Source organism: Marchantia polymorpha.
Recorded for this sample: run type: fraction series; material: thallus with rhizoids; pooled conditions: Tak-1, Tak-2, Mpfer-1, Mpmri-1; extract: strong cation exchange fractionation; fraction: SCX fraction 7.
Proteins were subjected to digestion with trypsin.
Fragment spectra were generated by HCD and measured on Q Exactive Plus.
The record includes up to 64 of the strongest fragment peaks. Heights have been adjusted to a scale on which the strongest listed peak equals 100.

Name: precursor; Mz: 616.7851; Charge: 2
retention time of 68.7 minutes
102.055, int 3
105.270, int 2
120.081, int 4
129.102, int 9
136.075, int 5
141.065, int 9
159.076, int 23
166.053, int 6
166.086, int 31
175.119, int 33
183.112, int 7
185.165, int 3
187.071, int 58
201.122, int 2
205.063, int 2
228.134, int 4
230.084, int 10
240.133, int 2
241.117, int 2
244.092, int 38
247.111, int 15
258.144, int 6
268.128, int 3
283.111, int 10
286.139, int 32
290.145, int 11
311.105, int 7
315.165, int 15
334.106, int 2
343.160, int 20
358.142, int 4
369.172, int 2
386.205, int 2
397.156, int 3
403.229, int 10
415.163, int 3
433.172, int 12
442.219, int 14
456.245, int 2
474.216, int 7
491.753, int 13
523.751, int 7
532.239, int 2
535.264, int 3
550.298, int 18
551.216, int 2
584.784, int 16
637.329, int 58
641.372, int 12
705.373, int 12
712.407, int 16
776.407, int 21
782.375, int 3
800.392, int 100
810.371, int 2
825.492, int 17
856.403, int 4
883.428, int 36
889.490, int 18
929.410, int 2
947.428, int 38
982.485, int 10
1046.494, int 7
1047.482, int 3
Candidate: GEVM[Oxidation]YSFLDR
Reliability: 99%
Mods: oxidation on M4; Formula: C54H81N13O18S; Calculated mass: 1231.5543 Da; Precursor mass error: +1.1 ppm; Intensity explained: 65%; Backbone bonds with an ion: 8 of 9; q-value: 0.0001; Protein's organism: Marchantia polymorpha; Residues the ladder does not order: G1-E2
Marked peaks: immonium E 102.055 | immonium F 120.081 | immonium Y 136.075 | a2 159.076 | y1 175.119 | b2 187.071 | internal VM[Oxidation] 247.111 | a3 258.144 | b3-H2O 268.128 | internal M[Oxidation]Y-CO 283.111 | b3 286.139 | y2 290.145 | internal M[Oxidation]Y 311.105 | y3-NH3 386.205 | y3 403.229 | b4-H2O 415.163 | b4 433.172 | y7-CH4SO++ 442.219 | y7++ 474.216 | y8-CH4SO++ 491.753 | y8++ 523.751 | b5-CH4SO 532.239 | y4 550.298 | p-CH4SO++ 584.784 | y5 637.329 | y6-H2O 782.375 | y6 800.392 | y7-CH4SO 883.428 | y7-H2O 929.410 | y7 947.428 | y8 1046.494